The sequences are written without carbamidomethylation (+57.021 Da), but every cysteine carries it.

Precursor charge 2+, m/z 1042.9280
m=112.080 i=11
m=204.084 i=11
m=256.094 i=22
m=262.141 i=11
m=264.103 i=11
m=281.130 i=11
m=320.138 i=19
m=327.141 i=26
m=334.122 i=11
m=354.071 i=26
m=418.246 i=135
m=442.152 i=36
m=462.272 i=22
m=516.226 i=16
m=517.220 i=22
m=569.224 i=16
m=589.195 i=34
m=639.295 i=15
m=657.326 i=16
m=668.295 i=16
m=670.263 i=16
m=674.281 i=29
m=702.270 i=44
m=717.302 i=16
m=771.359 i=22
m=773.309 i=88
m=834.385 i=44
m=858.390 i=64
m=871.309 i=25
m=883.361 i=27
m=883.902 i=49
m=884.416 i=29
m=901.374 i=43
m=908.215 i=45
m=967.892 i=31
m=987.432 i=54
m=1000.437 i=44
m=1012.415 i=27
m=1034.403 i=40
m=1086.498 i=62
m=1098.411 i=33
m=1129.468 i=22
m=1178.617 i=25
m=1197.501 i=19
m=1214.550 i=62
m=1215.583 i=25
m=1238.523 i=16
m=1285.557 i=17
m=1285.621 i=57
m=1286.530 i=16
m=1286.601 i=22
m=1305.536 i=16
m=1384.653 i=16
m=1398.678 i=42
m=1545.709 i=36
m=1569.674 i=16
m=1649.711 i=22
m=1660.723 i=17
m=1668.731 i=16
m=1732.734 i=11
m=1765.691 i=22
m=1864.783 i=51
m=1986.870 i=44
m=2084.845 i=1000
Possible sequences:
1) S(ph)DAADM(ox)LAQVESNHTVVSD 99%
Elemental formula: C80H130N23O38PS; Theoretical neutral mass: 2083.8405 Da; Share of listed intensity explained: 73%; Cleavages seen: 13 of 18; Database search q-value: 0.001; Precursor neutral mass: 2083.841 Da; Termini: one end was not made by the enzyme
Peak labels:
320.138	y3
657.326	y6
771.359	y7
858.390	y8
987.432	y9
1086.498	y10
1214.550	y11
1285.621	y12
1398.678	y13
1545.709	y14
1660.723	y15
354.071	b3
1098.411	b10
1765.691	b16
883.361	b16 2+
1864.783	b17
639.295	y6-H2O
256.094	b3-H3PO4
442.152	b5-H3PO4
589.195	b6-H3PO4
702.270	b7-H3PO4
773.309	b8-H3PO4
901.374	b9-H3PO4
1000.437	b10-H3PO4
1129.468	b11-H3PO4
834.385	b16-H3PO4 2+
883.902	b17-H3PO4 2+
967.892	b18-NH3 2+
1034.403	precursor-NH3 2+
2084.845	precursor

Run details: Sample details: organism: Physcomitrella patens. The protein sample was treated with trypsin for digestion. What were the spectra measured on? TripleTOF 5600.